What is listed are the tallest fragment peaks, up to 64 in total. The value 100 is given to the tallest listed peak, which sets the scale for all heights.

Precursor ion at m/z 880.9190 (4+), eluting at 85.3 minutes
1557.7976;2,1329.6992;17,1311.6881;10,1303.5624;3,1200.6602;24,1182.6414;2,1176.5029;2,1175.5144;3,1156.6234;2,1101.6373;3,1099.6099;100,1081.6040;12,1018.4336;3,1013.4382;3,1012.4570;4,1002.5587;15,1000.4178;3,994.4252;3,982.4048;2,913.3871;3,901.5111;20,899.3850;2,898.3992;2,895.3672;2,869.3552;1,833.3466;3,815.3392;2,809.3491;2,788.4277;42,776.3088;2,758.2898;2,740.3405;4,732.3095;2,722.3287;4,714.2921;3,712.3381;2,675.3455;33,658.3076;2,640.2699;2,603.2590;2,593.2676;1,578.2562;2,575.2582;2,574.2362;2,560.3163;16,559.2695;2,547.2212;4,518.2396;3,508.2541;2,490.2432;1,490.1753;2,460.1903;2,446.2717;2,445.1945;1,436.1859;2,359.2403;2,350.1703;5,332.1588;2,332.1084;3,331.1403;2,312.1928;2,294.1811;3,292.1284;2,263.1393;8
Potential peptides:
* VYSWGFSANYQTGQGTTDDIETPTLIDNSAIR 99%
Modified residues: none
Monoisotopic mass: 3519.6430 Da
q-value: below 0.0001
From protein: RCC1-like domain-containing protein (SMACR_00722, A0A8S9A1E7)
Residues: 567-598
Organism: Sordaria macrospora
Precursor neutral mass: 3519.647 Da
Residues whose order the peaks leave open: V1-Y2, W4-G5, S7-N9, T12-D18, D19-I20, A30-R32
What each peak is: b2+ 263.1393, internal YQ 292.1284, internal PTL-H2O 294.1811, internal PTL 312.1928, internal SWG 331.1403, internal TDD 332.1084, b3-H2O+ 332.1588, b3+ 350.1703, y3+ 359.2403, internal SANY 436.1859, internal TDDI 445.1945, y4+ 446.2717, b4-H2O+ 518.2396, y5+ 560.3163, b5-H2O+ 575.2582, b5+ 593.2676, y6+ 675.3455, b6-H2O+ 722.3287, b6+ 740.3405, y7+ 788.4277, y8+ 901.5111, y9+ 1002.5587, b9+ 1012.4570, y10-H2O+ 1081.6040, y10+ 1099.6099, b10+ 1175.5144, y11-H2O+ 1182.6414, y11+ 1200.6602, b11+ 1303.5624, y12-H2O+ 1311.6881, y12+ 1329.6992, y14+ 1557.7976

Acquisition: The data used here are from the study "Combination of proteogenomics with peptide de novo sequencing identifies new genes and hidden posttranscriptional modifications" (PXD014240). Sample species: Sordaria macrospora. The proteins were cleaved with trypsin.